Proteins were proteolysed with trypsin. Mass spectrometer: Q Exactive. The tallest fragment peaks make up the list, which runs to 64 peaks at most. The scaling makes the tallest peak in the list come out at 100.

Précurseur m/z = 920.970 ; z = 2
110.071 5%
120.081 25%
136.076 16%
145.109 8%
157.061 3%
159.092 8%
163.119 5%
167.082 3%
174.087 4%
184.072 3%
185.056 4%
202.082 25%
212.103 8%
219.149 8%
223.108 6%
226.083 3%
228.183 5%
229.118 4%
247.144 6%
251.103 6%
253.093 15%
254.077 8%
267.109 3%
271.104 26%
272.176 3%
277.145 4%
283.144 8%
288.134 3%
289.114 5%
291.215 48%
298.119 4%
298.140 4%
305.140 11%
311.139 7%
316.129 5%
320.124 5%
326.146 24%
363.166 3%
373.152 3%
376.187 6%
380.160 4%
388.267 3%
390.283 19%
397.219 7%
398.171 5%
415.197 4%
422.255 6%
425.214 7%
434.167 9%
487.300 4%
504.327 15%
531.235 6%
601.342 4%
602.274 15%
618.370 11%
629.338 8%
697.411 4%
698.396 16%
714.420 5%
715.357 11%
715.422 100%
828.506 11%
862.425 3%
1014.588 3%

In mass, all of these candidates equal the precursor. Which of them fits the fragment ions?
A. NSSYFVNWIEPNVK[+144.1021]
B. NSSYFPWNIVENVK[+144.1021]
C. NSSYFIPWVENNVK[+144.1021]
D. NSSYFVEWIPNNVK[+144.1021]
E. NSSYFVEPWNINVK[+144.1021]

Choose D, NSSYFVEWIPNNVK[+144.1021]. Looking at matched b and y ions, we get 5 for A, 5 for B, 6 for C, 9 for D and 6 for E.

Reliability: secure
Ions assigned: imm(F) (120.081); imm(Y) (136.076); intact tag (145.109); imm(W) (159.092); a2 (174.087); b2-H2O (184.072); b2-NH3 (185.056); b2 (202.082); int(PN) (212.103); int(FV-CO) (219.149); int(SY-CO) (223.108); int(VE) (229.118); int(FV) (247.144); int(SY) (251.103); b3-H2O (271.104); int(YF-CO) (283.144); int(EW-CO) (288.134); b3 (289.114); y1 (291.215); int(EW-H2O) (298.119); int(YF) (311.139); int(EW) (316.129); int(PNN) (326.146); int(FVE) (376.187); int(SYF-H2O) (380.160); y2 (390.283); int(SYF) (398.171); int(VEW) (415.197); int(PNNV) (425.214); b4-H2O (434.167); y3-NH3 (487.300); y3 (504.327); y4-NH3 (601.342); y4 (618.370); y5-NH3 (698.396); y5 (715.422); y6 (828.506); y7 (1014.588)